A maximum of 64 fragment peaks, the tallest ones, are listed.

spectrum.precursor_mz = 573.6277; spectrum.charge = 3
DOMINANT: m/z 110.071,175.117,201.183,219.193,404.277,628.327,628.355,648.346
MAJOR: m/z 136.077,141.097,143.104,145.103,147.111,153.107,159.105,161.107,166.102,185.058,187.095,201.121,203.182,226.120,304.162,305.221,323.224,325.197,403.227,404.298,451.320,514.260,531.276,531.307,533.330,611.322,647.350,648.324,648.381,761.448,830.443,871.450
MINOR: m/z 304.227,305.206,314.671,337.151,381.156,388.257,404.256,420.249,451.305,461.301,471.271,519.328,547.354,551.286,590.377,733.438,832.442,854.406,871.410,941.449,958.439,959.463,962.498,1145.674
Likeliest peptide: (+304.21)-VEDLSNEPQVER
ID confidence: secure, 99%
PTMs: an iTRAQ 8-plex tag on the N-terminus
Molecular formula: C65[13C]7H119N20[15N]O27
Error: -10.3 ppm
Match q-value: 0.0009
Observed mass: 1717.861 Da
Stretches of unproven order: E2-D3
Matched peaks: {"175.117": "y1", "304.162": "y2", "314.671": "y5 2+", "403.227": "y3", "404.277": "b1", "514.260": "y4-NH3", "531.276": "y4", "628.327": "y5", "648.346": "b3", "830.443": "b5-H2O", "854.406": "y7-NH3", "871.410": "y7", "958.439": "y8", "962.498": "b6"}

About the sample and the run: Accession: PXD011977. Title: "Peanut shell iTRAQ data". The sample derives from Arachis hypogaea. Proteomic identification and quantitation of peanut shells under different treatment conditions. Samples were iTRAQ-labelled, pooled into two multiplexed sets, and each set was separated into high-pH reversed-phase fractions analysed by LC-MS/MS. Sample conditions: run type: fraction series; material: shell; extract: high-pH reversed-phase peptide fraction; itraq channels: mixed treatment conditions. Proteolytic enzyme: trypsin. Data acquired on TripleTOF 5600.